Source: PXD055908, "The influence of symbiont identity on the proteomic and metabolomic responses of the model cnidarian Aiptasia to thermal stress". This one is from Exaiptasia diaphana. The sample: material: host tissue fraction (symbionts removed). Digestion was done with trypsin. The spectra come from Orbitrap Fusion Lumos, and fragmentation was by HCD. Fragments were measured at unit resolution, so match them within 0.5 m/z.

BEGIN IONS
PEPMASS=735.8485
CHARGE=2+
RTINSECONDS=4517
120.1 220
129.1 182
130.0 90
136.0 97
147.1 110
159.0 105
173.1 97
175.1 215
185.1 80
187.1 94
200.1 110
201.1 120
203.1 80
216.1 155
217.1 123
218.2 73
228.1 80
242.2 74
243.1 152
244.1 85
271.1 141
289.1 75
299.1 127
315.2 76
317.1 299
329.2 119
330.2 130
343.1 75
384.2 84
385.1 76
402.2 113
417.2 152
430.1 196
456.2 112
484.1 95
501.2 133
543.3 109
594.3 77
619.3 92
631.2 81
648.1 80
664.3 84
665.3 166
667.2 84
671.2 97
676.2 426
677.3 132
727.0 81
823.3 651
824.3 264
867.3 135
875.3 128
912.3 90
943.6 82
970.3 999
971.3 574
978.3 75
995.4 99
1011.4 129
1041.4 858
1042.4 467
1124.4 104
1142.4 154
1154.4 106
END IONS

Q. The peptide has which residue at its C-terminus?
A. It is arginine (R).

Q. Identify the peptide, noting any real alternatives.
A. DSNLAFFGSDLER
Est. probability: 99%

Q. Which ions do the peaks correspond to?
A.
970.3  y8
1041.4  y9
823.3  y7
971.3  y8 isotope
1042.4  y9 isotope
676.2  y6
317.1  b3
824.3  y7 isotope
120.1  imm(F)
175.1  y1
430.1  b4
417.2  y3
501.2  b5
677.3  y6 isotope
299.1  b3-H2O
402.2  a4
1154.4  y10
484.1  b5-NH3
619.3  y5
631.2  b6-NH3
727.0  prec-H2O^2
185.1  b2-H2O
203.1  b2
648.1  b6
289.1  a3

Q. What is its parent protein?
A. Gelsolin-like domain-containing protein (A0A913WVK9), residues 14 to 26.

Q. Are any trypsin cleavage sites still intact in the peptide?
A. Zero missed sites.

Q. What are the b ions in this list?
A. b2, b3, b4, b5 and b6.